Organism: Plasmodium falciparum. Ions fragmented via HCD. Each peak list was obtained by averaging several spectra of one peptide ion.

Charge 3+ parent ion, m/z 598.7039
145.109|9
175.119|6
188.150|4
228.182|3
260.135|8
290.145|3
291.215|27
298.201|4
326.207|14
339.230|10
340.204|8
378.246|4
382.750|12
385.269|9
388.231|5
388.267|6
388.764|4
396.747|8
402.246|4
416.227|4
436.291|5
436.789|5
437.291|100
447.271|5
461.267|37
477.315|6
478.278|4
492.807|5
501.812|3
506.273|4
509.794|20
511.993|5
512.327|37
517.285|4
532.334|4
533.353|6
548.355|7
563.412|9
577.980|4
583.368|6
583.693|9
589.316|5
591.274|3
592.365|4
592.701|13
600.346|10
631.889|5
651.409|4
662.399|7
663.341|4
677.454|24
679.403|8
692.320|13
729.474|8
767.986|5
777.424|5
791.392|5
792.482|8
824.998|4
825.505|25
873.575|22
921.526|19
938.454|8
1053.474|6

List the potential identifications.
(itraq4)-DK(itraq4)FLEPVNK(itraq4)K(itraq4) (almost certain)

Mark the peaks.
whole tag (145.11), b1 (260.14), y1 (291.22), y3^2+ (339.23), b3^2+ (340.20), b4-NH3^2+ (388.23), y4^2+ (388.76), b4^2+ (396.75), y5^2+ (437.29), b5^2+ (461.27), y6-H2O^2+ (492.81), y6^2+ (501.81), b6^2+ (509.79), y9^3+ (512.33), b2 (532.33), int. K(itraq4)FL (533.35), y2 (563.41), int. PVNK(itraq4) (583.37), p-H2O^3+ (592.70), y8^2+ (631.89), a3 (651.41), int. K(itraq4)FLE (662.40), y3 (677.45), b3 (679.40), y9^2+ (767.99), b4 (792.48), y5 (873.58), b5 (921.53)